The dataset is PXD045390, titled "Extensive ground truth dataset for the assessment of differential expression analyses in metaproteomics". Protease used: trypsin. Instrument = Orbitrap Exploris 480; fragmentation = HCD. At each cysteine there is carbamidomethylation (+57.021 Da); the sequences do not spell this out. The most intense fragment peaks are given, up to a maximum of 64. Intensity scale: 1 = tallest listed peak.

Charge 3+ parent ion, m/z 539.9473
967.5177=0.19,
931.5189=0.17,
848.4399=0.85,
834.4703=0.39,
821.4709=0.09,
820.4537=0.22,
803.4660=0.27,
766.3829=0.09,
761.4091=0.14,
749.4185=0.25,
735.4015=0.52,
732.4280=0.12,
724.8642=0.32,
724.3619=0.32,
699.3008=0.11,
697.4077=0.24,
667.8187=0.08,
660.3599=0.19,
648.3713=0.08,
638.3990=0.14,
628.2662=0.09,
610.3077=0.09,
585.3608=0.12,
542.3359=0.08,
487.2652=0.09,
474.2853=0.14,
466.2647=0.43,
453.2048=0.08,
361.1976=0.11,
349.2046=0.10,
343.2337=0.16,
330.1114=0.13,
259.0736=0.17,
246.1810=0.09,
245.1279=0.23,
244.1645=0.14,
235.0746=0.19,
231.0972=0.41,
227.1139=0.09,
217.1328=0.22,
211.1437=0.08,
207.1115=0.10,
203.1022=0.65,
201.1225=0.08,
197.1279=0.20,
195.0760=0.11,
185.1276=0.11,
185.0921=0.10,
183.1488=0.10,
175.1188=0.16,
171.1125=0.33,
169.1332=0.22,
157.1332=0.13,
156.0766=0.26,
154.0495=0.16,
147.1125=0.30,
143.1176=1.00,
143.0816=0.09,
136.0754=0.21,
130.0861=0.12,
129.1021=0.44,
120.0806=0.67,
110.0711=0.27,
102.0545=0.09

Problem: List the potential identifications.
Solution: {"AVIDDHFAPTASFVK": "99%"}

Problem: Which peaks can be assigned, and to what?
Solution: 110.07 imm. H; 120.08 imm. F; 129.10 y1-H2O; 130.09 y1-NH3; 143.12 a2; 147.11 y1; 171.11 b2; 197.13 y3++; 246.18 y2; 610.31 y11++; 667.82 y12++; 724.36 y13++; 724.86 y13++ M+1; 749.42 y7; 820.45 y8; 967.52 y9
Looks chimeric with: FPVSFVASPK/2 at m/z 539.80, with 244.16 y2; 245.13 b2; 648.37 y6; 735.40 y7; 834.47 y8; 931.52 y9